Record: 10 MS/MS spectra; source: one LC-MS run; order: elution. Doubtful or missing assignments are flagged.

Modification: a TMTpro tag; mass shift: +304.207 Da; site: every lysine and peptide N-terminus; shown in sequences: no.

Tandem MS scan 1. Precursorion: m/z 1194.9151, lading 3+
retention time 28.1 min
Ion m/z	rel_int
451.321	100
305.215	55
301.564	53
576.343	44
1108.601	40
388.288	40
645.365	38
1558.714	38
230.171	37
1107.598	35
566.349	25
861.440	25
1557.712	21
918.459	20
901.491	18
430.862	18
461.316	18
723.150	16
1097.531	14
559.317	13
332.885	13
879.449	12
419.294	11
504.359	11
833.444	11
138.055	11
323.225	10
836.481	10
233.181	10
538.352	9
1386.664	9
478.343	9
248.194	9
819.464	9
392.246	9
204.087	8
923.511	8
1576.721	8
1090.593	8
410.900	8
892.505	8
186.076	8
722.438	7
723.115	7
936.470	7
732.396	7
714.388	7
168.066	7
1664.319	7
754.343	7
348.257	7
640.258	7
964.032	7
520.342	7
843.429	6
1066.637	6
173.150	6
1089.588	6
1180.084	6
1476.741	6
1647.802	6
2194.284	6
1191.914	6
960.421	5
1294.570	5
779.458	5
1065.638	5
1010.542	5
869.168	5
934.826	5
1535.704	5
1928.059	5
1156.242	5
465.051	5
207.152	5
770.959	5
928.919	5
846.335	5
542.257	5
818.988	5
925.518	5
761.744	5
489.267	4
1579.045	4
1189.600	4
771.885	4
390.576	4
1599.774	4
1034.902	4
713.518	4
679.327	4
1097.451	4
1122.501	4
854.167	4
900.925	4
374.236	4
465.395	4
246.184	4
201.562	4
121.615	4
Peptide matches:
#1 RDSSEGPPGS(ph)EGDGGGQSKPSSGGGVDK as its M+2 isotope (0.65)
#2 RDSSEGPPGS(ph)EGDGGGQ(deam)SKPSSGGGVDK as its M+1 isotope (0.25)
#3 RDSSEGPPGSEGDGGGQS(ph)KPSSGGGVDK as its M+2 isotope (0.05)
Taxon: Mus musculus; Measured neutral mass: 3581.723 Da (M+2 peak)
Peak assignments, taking the likeliest candidate: 305.22 whole tag | 451.32 y1 | 461.32 b1 | 559.32 b2-NH3 | 566.35 y2 | 576.34 b2 | 645.37 b3-H2O | 722.44 y4 | 732.40 b4-H2O | 779.46 y5 | 836.48 y6 | 861.44 b5-H2O | 879.45 b5 | 918.46 b6-H2O | 923.51 y7 | 928.92 b17-H3PO4²⁺ | 936.47 b6 | 1010.54 y8 | 1089.59 y9-H2O | 1090.59 y9-H2O iso1 | 1107.60 y9 | 1108.60 y9 iso1 | 1557.71 b13-H3PO4 | 1558.71 b13-H3PO4 iso1

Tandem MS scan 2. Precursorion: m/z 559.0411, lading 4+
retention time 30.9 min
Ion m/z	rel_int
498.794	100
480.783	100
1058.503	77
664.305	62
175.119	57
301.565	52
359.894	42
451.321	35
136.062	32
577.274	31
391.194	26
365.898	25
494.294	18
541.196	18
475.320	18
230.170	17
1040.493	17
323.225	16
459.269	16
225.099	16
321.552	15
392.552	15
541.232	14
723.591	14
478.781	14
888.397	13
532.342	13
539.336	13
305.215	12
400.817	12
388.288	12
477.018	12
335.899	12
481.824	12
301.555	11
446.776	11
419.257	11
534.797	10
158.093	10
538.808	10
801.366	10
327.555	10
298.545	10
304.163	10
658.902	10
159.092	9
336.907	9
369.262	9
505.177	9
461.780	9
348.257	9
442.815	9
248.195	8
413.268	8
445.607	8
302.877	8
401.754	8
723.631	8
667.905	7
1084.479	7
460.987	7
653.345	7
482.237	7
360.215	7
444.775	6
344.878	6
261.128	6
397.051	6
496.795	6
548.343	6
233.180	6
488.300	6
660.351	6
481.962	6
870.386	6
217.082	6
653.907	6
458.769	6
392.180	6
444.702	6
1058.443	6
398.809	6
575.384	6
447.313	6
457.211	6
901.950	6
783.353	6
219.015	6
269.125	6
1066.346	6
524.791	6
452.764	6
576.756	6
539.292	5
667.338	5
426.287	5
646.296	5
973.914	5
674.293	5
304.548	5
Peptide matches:
#1 KRS(ph)N(deam)GLSHSWSER (0.90)
Molecular formula: C80[13C]14H152N25[15N]4O31P; Theoretical neutral mass: 2232.1298 Da; Taxon: Mus musculus; Measured neutral mass: 2232.135 Da; Order taken from the database: S3-N4, G5-L6
Peak assignments: 158.09 y1-NH3 | 159.09 imm. W | 175.12 y1 | 298.55 b2³⁺ | 304.16 y2 | 305.22 whole tag | 369.26 b1²⁺ | 391.19 y3 | 392.18 y6-H2O²⁺ | 392.55 b4³⁺ | 444.70 y7²⁺ | 447.31 b2²⁺ | 481.82 b3-H3PO4²⁺ | 539.34 b4-H3PO4²⁺ | 577.27 y4 | 646.30 y5-H2O | 664.31 y5 | 667.91 b7-H3PO4²⁺ | 783.35 y6-H2O | 801.37 y6 | 870.39 y7-H2O | 888.40 y7 | 1040.49 y9-H2O | 1058.50 y9

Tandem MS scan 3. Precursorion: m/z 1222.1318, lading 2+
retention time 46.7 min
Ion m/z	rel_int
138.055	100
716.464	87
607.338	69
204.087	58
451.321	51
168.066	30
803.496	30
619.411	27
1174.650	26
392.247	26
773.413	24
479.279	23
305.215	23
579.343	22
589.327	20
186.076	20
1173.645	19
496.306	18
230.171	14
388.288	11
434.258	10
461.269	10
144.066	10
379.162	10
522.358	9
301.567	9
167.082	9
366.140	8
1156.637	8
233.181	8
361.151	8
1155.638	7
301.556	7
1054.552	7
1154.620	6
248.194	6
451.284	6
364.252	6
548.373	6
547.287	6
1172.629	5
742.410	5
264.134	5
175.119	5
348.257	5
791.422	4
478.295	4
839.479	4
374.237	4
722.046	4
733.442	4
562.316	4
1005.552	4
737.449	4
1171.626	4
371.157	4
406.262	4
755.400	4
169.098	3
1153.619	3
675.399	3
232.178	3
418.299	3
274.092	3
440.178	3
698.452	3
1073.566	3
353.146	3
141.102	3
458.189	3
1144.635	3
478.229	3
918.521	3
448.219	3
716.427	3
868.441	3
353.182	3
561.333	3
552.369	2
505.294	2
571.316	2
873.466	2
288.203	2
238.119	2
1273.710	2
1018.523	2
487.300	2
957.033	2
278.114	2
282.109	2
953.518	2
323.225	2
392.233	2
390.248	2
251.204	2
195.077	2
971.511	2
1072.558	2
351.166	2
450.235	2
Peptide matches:
#1 SSQPSPT(ph)TVPASDSPPAK as its M+1 isotope (0.45)
#2 SSQPSPTT(ph)VPASDSPPAK as its M+1 isotope (0.40)
#3 SSQPS(ph)PTTVPASDSPPAK as its M+1 isotope (0.10)
Localization is not certain.
Taxon: Mus musculus; Measured neutral mass: 2442.249 Da (M+1 peak)
Peak assignments, taking the likeliest candidate: 141.10 int(PA-CO) | 169.10 int(PA) | 305.22 whole tag | 353.18 int(SPPA) | 364.25 a1 | 371.16 int(PASD) | 392.25 b1 | 451.28 a2 | 451.32 y1 | 458.19 int(PASDS) | 461.27 b2-H2O | 479.28 b2 | 522.36 y2 | 579.34 a3 | 589.33 b3-H2O | 607.34 b3 | 619.41 y3 | 698.45 y4-H2O | 716.46 y4 | 773.41 b5-H2O | 791.42 b5 | 803.50 y5 | 918.52 y6 | 971.51 b7-H3PO4 | 1005.55 y7 | 1072.56 b8-H3PO4 | 1073.57 b8-H3PO4 iso1 | 1155.64 y9-H2O | 1156.64 y9-H2O iso1 | 1171.63 b9-H3PO4 | 1172.63 prec-H3PO4²⁺ | 1173.65 y9 | 1174.65 y9 iso1

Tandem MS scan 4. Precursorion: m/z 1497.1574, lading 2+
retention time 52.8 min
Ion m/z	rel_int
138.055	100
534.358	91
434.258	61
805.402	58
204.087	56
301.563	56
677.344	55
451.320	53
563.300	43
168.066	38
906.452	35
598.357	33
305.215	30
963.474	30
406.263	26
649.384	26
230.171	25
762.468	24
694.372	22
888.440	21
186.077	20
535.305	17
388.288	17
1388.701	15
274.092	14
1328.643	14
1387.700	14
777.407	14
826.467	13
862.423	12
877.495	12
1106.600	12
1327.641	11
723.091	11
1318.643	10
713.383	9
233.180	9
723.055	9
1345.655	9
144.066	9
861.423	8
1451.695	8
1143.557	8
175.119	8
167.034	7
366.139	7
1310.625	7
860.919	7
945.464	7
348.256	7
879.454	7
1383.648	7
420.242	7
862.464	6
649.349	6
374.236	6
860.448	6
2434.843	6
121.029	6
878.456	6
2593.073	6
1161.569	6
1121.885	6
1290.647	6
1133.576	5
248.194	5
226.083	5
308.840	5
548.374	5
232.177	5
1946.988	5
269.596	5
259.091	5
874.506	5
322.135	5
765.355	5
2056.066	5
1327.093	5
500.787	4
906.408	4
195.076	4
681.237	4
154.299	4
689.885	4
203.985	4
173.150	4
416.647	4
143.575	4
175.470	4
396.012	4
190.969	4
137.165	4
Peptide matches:
#1 EENQTGPTTT(ph)PS(ph)DTQDLDM(ox)K as its M+1 isotope (0.40)
#2 EENQTGPTTT(ph)PSDT(ph)QDLDM(ox)K as its M+1 isotope (0.30)
#3 EENQTGPTT(ph)TPS(ph)DTQDLDM(ox)K as its M+1 isotope (0.10)
#4 EENQTGPTT(ph)TPSDT(ph)QDLDM(ox)K as its M+1 isotope (0.10)
Localization is not certain.
Taxon: Mus musculus; Measured neutral mass: 2992.300 Da (M+1 peak)
Peak assignments, taking the likeliest candidate: 305.22 whole tag | 406.26 a1 | 434.26 b1 | 451.32 y1 | 534.36 y2-CH4SO | 535.31 a2 | 563.30 b2 | 598.36 y2 | 649.35 a3 | 649.38 y3-CH4SO | 677.34 b3 | 713.38 y3 | 762.47 y4-CH4SO | 777.41 a4 | 805.40 b4 | 826.47 y4 | 877.50 y5-CH4SO | 878.46 a5 | 879.45 a5 iso1 | 888.44 b5-H2O | 906.45 b5 | 945.46 b6-H2O | 963.47 b6 | 1106.60 y7-CH4SO | 1133.58 a8 | 1143.56 b8-H2O | 1161.57 b8 | 1345.66 b10-H3PO4 | 1451.70 y10-H3PO4

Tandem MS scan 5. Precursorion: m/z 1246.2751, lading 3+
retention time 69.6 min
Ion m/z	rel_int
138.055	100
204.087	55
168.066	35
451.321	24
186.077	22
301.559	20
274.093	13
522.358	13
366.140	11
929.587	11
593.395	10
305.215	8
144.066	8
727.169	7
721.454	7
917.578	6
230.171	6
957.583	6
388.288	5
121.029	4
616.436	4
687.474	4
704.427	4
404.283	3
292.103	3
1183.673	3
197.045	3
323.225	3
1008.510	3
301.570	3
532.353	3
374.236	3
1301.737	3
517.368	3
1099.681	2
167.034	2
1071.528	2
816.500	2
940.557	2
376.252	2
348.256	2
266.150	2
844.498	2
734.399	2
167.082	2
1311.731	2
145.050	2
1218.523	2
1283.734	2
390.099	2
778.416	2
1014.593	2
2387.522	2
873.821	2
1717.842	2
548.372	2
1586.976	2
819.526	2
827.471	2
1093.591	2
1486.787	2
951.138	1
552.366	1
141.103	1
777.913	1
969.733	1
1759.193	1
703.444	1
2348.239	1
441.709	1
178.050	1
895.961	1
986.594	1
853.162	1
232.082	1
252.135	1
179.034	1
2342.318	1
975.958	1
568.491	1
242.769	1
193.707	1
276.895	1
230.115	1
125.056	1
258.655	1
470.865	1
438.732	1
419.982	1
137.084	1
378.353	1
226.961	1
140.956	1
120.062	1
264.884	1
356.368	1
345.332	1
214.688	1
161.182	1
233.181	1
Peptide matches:
#1 ARPSQLPEQSS(ph)SAQQNGSVSDIS(ph)PVQAAK as its M+1 isotope (0.45)
#2 ARPSQLPEQS(ph)SSAQQNGSVSDIS(ph)PVQAAK as its M+1 isotope (0.40)
#3 ARPSQLPEQSSS(ph)AQQNGSVSDIS(ph)PVQAAK as its M+1 isotope (0.05)
Localization is not certain.
Taxon: Mus musculus; Measured neutral mass: 3735.803 Da (M+1 peak)
Peak assignments, taking the likeliest candidate: 305.22 whole tag | 348.26 a1 | 376.25 b1 | 451.32 y1 | 522.36 y2 | 532.35 b2 | 593.40 y3 | 703.44 y4-H2O | 704.43 y4-NH3 | 721.45 y4 | 734.40 b11-H3PO4²⁺ | 777.91 b12-H3PO4²⁺ | 778.42 b12-H3PO4²⁺ iso1 | 816.50 a5 | 827.47 b5-NH3 | 844.50 b5 | 917.58 y6 | 929.59 a6 | 940.56 b6-NH3 | 957.58 b6 | 986.59 y7-H3PO4 | 1099.68 y8-H3PO4 | 1183.67 b8 | 1283.73 a9 | 1301.74 y10-H3PO4 | 1311.73 b9

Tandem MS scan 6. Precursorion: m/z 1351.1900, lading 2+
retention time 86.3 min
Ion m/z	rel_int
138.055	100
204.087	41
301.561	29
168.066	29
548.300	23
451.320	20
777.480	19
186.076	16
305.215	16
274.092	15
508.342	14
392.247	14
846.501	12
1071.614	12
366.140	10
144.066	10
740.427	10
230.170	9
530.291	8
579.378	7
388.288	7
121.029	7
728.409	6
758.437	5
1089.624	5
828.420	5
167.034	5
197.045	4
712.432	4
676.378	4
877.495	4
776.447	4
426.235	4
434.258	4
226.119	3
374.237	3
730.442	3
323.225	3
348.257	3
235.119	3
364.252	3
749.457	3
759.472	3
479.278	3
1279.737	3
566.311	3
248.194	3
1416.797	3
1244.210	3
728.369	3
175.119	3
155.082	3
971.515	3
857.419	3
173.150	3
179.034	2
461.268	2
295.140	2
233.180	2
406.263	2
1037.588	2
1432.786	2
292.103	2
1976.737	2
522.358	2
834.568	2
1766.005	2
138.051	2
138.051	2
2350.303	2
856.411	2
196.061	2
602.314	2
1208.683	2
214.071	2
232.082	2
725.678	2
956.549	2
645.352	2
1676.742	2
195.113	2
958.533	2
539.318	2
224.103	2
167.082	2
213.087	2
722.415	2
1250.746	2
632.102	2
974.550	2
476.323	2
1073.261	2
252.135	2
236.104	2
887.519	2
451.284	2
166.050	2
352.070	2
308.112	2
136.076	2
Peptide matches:
#1 SSS(ph)PLPTVQLHPQS(ph)PTAGK as its M+1 isotope (0.50)
#2 SSSPLPT(ph)VQLHPQS(ph)PTAGK as its M+1 isotope (0.45)
Localization is not certain.
Taxon: Mus musculus; Measured neutral mass: 2700.365 Da (M+1 peak)
Peak assignments, taking the likeliest candidate: 305.22 whole tag | 364.25 a1 | 392.25 b1 | 426.24 int(PTVQ) | 451.28 a2 | 451.32 y1 | 461.27 b2-H2O | 479.28 b2 | 508.34 y2 | 539.32 int(PTVQL) | 548.30 b3-H3PO4 | 579.38 y3 | 645.35 b4-H3PO4 | 676.38 int(PTVQLH) | 758.44 b5-H3PO4 | 759.47 y5-H2O | 777.48 y5 | 828.42 a5 | 846.50 y6-H3PO4 | 856.41 b5 | 857.42 b5 iso1 | 1071.61 y8-H3PO4

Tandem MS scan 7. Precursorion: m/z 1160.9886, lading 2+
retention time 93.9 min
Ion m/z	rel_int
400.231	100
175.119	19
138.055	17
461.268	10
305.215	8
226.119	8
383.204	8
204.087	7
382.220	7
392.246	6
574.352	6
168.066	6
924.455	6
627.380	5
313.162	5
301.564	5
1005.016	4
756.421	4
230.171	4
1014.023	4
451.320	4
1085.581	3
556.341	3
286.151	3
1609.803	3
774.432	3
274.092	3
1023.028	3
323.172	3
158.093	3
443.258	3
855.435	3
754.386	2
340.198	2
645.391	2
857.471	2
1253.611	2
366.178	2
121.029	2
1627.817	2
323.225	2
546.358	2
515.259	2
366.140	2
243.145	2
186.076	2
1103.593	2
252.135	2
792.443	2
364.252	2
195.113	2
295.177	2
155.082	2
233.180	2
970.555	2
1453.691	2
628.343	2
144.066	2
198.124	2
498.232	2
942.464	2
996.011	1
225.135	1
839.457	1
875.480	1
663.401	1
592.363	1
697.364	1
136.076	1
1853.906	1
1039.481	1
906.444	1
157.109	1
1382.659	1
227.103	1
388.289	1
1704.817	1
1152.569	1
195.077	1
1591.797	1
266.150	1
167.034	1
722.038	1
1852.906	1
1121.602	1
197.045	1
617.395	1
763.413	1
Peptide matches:
#1 SSLAET(ph)LDS(ph)TGS(ph)LDPQR (0.80)
#2 SSLAETLDS(ph)T(ph)GS(ph)LDPQR (0.10)
Localization is not certain.
Taxon: Mus musculus; Measured neutral mass: 2319.963 Da
Peak assignments, taking the likeliest candidate: 157.11 y1-H2O | 158.09 y1-NH3 | 175.12 y1 | 198.12 int(PQ-CO) | 226.12 int(PQ) | 286.15 y2-NH3 | 305.22 whole tag | 364.25 a1 | 382.22 y3-H2O | 383.20 y3-NH3 | 392.25 b1 | 400.23 y3 | 461.27 b2-H2O | 498.23 y4-NH3 | 515.26 y4 | 574.35 b3-H2O | 592.36 b3 | 628.34 y5 | 645.39 b4-H2O | 663.40 b4 | 697.36 y6-H3PO4 | 754.39 y7-H3PO4 | 774.43 b5-H2O | 792.44 b5 | 855.44 y8-H3PO4 | 875.48 b6-H3PO4 | 1103.59 b8-H3PO4

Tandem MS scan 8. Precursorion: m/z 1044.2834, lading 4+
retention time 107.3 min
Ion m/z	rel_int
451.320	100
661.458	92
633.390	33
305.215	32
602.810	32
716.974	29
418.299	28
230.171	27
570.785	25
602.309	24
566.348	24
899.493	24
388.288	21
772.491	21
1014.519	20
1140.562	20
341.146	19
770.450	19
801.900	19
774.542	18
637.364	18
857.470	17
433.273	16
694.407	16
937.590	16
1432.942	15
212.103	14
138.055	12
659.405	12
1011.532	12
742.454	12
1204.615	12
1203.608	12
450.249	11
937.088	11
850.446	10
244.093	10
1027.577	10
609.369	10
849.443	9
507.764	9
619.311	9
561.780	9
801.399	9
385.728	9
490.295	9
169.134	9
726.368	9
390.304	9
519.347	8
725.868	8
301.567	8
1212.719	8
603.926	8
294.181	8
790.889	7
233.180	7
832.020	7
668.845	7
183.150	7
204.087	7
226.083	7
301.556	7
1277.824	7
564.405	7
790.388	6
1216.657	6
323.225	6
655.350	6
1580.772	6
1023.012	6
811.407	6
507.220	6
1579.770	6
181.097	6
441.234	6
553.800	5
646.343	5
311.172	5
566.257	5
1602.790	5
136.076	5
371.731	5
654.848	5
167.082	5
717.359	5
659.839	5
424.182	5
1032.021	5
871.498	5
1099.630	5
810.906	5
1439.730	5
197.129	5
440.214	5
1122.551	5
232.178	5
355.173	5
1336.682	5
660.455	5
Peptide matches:
#1 ITNHEDGS(ph)PVNEPNETT(ph)PLTEPEKLPLK as its M+2 isotope (0.75)
#2 ITNHEDGS(ph)PVNEPNET(ph)TPLTEPEKLPLK as its M+2 isotope (0.20)
Localization is not certain.
Taxon: Mus musculus; Measured neutral mass: 4173.104 Da (M+2 peak)
Peak assignments, taking the likeliest candidate: 169.13 int(PV-CO) | 197.13 int(PV) | 212.10 int(PN) | 226.08 int(NE-H2O) | 244.09 int(NE) | 305.22 whole tag | 311.17 int(PVN) | 341.15 int(NEP) | 385.73 b4²⁺ | 390.30 a1 | 418.30 b1 | 440.21 int(PVNE) | 441.23 int(PLTE) | 450.25 b5²⁺ | 451.32 y1 | 507.76 b6²⁺ | 519.35 b2 | 564.41 y2 | 570.79 b8-H3PO4²⁺ | 603.93 y5²⁺ | 619.31 b9-H3PO4²⁺ | 633.39 b3 | 659.41 int(PEK) | 661.46 y3 | 668.85 b10-H3PO4²⁺ | 716.97 y7²⁺ | 725.87 b11-H3PO4²⁺ | 726.37 b11-H3PO4²⁺ iso1 | 742.45 a4 | 770.45 b4 | 772.49 y8-H2O²⁺ | 774.54 y4 | 790.39 b12-H3PO4²⁺ | 790.89 b12-H3PO4²⁺ iso1 | 832.02 y9²⁺ | 871.50 a5 | 899.49 b5 | 937.09 y11²⁺ | 937.59 y11²⁺ iso1 | 1014.52 b6 | 1140.56 b8-H3PO4 | 1336.68 b10-H3PO4 | 1432.94 y7

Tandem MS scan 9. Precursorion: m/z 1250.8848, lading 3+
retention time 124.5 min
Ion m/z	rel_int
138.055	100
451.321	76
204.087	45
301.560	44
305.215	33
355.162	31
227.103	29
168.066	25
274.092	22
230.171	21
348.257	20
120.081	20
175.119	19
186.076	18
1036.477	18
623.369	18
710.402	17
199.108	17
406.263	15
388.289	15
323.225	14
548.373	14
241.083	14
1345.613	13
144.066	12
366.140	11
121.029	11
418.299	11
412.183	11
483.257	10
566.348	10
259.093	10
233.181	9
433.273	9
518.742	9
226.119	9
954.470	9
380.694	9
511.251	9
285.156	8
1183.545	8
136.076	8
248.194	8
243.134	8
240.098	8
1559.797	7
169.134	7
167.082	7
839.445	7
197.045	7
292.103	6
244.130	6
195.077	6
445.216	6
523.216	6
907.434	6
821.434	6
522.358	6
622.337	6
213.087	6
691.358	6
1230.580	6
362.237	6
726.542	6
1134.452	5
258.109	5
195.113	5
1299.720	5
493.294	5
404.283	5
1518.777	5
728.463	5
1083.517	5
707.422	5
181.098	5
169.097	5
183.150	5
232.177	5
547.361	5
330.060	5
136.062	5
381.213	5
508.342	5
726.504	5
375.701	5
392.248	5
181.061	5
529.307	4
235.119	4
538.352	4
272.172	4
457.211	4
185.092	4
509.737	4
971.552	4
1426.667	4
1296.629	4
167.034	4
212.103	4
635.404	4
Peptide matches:
#1 TSES(ph)SEEFLEEEPEQ(deam)GVIDFEDESGDK (0.45)
#2 TSES(ph)SEEFLEEEPEQGVIDFEDESGDK as its M+1 isotope (0.25)
#3 TSESS(ph)EEFLEEEPEQGVIDFEDESGDK as its M+1 isotope (0.15)
Taxon: Mus musculus; Measured neutral mass: 3749.633 Da
Peak assignments, taking the likeliest candidate: 120.08 imm. F | 305.22 whole tag | 406.26 b1 | 451.32 y1 | 493.29 b2 | 566.35 y2 | 622.34 b3 | 623.37 y3 | 691.36 b4-H3PO4 | 710.40 y4 | 821.43 y5-H2O | 839.45 y5 | 907.43 b6-H3PO4 | 954.47 y6 | 1036.48 b7-H3PO4 | 1083.52 y7 | 1134.45 b7 | 1183.55 b8-H3PO4 | 1230.58 y8 | 1296.63 b9-H3PO4 | 1345.61 y9

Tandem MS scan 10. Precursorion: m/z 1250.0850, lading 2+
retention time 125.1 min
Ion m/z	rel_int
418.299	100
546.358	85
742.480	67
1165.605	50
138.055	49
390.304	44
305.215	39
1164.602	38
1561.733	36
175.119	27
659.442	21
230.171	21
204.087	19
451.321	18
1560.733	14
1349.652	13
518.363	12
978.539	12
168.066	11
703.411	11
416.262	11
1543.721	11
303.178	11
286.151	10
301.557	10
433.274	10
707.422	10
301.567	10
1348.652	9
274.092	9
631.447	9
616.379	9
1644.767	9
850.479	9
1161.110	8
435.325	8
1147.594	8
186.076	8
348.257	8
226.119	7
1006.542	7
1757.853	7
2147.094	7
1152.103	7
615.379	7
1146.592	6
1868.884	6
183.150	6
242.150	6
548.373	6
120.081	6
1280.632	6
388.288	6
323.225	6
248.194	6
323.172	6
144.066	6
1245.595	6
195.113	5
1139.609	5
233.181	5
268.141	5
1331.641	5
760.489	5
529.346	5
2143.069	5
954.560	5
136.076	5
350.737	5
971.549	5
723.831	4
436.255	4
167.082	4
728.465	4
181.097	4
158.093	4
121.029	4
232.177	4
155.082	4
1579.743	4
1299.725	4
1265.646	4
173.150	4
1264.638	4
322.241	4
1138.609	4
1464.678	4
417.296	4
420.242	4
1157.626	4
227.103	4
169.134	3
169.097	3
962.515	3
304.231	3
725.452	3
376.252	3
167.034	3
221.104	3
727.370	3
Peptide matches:
#1 LQIT(ph)PDS(ph)N(deam)GEQFSSLIQR as its M+1 isotope (0.90)
Molecular formula: C95[13C]7H167N25[15N]2O41P2; Theoretical neutral mass: 2497.1464 Da; Taxon: Mus musculus; Measured neutral mass: 2498.155 Da (M+1 peak); Order taken from the database: T4-N8, G9-E10
Peak assignments: 120.08 imm. F | 158.09 y1-NH3 | 175.12 y1 | 242.15 int(QI) | 286.15 y2-NH3 | 303.18 y2 | 305.22 whole tag | 390.30 a1 | 416.26 y3 | 418.30 b1 | 518.36 a2 | 529.35 y4 | 546.36 b2 | 616.38 y5 | 631.45 a3 | 659.44 b3 | 703.41 y6 | 742.48 b4-H3PO4 | 850.48 y7 | 954.56 b6-H3PO4 | 978.54 y8 | 1146.59 y10-H2O | 1147.59 y10-H2O iso1 | 1164.60 y10 | 1165.61 y10 iso1 | 1348.65 y12-H3PO4 | 1349.65 y12-H3PO4 iso1 | 1560.73 y14-H3PO4 | 1561.73 y14-H3PO4 iso1

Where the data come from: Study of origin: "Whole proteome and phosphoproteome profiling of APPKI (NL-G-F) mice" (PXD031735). Organism: Mus musculus. Sample details: material: brain. Proteolysis was carried out with trypsin. The spectra come from Q Exactive HF, and fragmentation was by HCD.